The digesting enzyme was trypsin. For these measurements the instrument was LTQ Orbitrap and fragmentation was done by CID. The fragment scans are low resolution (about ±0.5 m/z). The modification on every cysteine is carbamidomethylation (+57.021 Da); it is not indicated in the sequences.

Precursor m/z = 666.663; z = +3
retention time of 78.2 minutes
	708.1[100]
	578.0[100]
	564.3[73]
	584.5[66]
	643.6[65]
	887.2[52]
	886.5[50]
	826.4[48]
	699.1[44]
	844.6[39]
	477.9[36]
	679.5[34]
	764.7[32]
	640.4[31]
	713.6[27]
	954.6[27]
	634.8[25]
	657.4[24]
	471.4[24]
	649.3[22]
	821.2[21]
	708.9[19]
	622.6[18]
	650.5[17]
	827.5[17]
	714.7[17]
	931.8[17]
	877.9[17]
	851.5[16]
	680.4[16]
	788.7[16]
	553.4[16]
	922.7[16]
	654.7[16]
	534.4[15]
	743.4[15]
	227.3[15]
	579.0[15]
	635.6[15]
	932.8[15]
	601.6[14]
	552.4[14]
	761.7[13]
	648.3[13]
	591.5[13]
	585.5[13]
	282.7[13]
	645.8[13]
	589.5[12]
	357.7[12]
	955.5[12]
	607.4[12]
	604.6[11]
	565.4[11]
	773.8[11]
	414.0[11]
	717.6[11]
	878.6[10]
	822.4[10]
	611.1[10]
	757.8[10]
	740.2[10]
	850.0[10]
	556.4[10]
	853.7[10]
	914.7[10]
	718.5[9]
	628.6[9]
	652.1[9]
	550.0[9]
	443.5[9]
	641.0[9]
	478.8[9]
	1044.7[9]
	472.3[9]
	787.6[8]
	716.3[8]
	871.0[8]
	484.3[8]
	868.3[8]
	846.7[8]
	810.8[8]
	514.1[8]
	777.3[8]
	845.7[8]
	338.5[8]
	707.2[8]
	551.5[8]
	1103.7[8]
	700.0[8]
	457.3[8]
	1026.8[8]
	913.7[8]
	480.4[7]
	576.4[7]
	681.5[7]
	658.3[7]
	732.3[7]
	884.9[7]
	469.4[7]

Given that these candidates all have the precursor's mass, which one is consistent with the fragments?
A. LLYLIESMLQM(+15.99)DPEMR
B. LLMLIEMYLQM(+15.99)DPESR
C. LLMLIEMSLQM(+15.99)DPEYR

C fits best. Matched b and y ion counts: 3 for A, 13 for B and 23 for C.

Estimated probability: 99%
Explained peaks: 227.3 [b2]; 457.3 [b8-H2O 2+]; 471.4 [b4]; 472.3 [b4 isotope]; 477.9 [y7 2+]; 514.1 [b9-H2O 2+]; 534.4 [y8 2+]; 564.3 [y4]; 565.4 [y4 isotope]; 578.0 [y9 2+]; 584.5 [b5]; 585.5 [b5 isotope]; 643.6 [y10 2+]; 679.5 [y5]; 680.4 [y5 isotope]; 708.1 [y11 2+]; 713.6 [b6]; 764.7 [y12 2+]; 821.2 [y13 2+]; 826.4 [y6]; 827.5 [y6 isotope]; 844.6 [b7]; 845.7 [b7 isotope]; 886.5 [y14 2+]; 913.7 [b8-H2O]; 954.6 [y7]; 955.5 [y7 isotope]; 1044.7 [b9]